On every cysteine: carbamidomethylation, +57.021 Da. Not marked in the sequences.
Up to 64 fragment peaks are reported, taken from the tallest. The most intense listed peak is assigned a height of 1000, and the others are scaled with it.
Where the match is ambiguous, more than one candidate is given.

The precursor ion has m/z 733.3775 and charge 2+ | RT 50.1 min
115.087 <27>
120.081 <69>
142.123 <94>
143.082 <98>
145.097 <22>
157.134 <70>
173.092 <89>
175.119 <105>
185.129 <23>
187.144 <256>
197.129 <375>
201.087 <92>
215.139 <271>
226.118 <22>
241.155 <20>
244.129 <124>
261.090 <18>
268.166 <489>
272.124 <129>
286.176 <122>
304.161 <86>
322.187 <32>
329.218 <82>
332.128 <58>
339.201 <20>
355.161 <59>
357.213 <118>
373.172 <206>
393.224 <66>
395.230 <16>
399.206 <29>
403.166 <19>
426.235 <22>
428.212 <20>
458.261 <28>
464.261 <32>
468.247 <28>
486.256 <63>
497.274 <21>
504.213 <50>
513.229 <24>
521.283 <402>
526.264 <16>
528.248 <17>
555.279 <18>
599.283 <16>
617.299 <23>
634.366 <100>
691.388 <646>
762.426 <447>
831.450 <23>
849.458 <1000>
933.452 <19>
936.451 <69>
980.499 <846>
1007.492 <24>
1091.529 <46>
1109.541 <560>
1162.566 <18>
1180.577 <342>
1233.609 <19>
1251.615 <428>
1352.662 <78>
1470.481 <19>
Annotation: [(175.12, "y(1)"), (322.19, "y(2)"), (393.22, "y(3)"), (464.26, "y(4)"), (521.28, "y(5)"), (634.37, "y(6)"), (691.39, "y(7)"), (762.43, "y(8)"), (849.46, "y(9)"), (980.50, "y(10)"), (1109.54, "y(11)"), (555.28, "y(11) 2+"), (1180.58, "y(12)"), (1251.62, "y(13)"), (1352.66, "y(14)"), (215.14, "b(2)"), (286.18, "b(3)"), (357.21, "b(4)"), (486.26, "b(5)"), (617.30, "b(6)"), (831.45, "y(9)-H2O"), (1091.53, "y(11)-H2O"), (1162.57, "y(12)-H2O"), (1233.61, "y(13)-H2O"), (197.13, "b(2)-H2O"), (268.17, "b(3)-H2O"), (339.20, "b(4)-H2O"), (468.25, "b(5)-H2O"), (599.28, "b(6)-H2O"), (187.14, "a(2)"), (329.22, "a(4)"), (458.26, "a(5)"), (115.09, "int. AA-CO"), (143.08, "int. AA"), (145.10, "int. TA-CO"), (173.09, "int. TA"), (201.09, "int. AE"), (226.12, "int. TAA-H2O"), (244.13, "int. TAA"), (261.09, "int. EM"), (272.12, "int. AAE"), (332.13, "int. AEM"), (373.17, "int. TAAE"), (403.17, "int. AAEM"), (120.08, "imm F")]
Top hit: ITAAEMSAGLGAAFR, 99%
Modifications: none | Molecular formula: C63H104N18O20S | Calculated mass: 1464.7395 Da | Intensity explained: 92% | Bonds covered: 14 of 14 | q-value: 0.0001 | Observed mass: 1464.740 Da | Residues whose order the peaks leave open: none

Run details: Taxonomy: Synechocystis sp. PCC 6803 substr. GT-I. Experimental condition: strain: PCC 6803 substrain GT-I; material: cells; medium: BG-11; setting: turbidostat photobioreactor, artificial day-night light regime, 7% CO2. Digest: trypsin. Acquired on Q Exactive HF with HCD.